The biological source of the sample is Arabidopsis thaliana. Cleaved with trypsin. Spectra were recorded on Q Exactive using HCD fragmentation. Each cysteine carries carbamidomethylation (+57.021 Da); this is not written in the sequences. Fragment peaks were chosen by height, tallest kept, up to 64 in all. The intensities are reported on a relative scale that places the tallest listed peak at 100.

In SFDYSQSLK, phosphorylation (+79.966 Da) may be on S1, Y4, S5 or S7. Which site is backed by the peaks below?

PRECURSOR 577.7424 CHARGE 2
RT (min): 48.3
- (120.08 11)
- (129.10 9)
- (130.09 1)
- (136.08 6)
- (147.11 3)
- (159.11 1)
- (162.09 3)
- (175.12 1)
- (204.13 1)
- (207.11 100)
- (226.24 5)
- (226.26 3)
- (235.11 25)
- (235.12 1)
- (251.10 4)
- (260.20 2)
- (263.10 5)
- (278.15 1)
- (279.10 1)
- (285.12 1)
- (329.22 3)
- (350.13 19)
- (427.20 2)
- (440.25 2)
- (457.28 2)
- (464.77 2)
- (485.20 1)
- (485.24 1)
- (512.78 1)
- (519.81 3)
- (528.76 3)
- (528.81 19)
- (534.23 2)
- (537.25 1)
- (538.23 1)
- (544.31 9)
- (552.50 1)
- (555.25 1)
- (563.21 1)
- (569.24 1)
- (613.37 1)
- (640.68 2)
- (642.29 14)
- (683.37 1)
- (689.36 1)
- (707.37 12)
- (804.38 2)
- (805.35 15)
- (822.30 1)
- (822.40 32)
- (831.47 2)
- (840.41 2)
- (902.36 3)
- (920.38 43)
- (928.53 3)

The ions y3 at 427.20 and y4 at 555.25 fit S7 and not S5. Putting the modification on S7 matches y3 at 427.20, y4 at 555.25 and y5 at 642.29; putting it on Y4 does not. The ion evidence from b2 at 235.11, b3 at 350.13 and y7 at 920.38 matches a modified S7 and not a modification on S1. The modification is located at S7, i.e. SFDYSQS(ph)LK.

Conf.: 0.99
Annotated peaks:
207.11 → a2
920.38 → y7
822.40 → y7-H3PO4
235.11 → b2
350.13 → b3
805.35 → y6
642.29 → y5
707.37 → y6-H3PO4
120.08 → imm(F)
544.31 → y5-H3PO4
129.10 → y1-H2O
136.08 → imm(Y)
263.10 → int. FD
251.10 → int. YS
528.76 → p-H3PO4^2+
329.22 → y3-H3PO4
147.11 → y1
902.36 → y7-H2O
427.20 → y3
534.23 → y8^2+
260.20 → y2
457.28 → y4-H3PO4
130.09 → y1-NH3
538.23 → y4-NH3
555.25 → y4
279.10 → int. DY
485.24 → y8-H3PO4^2+
537.25 → y4-H2O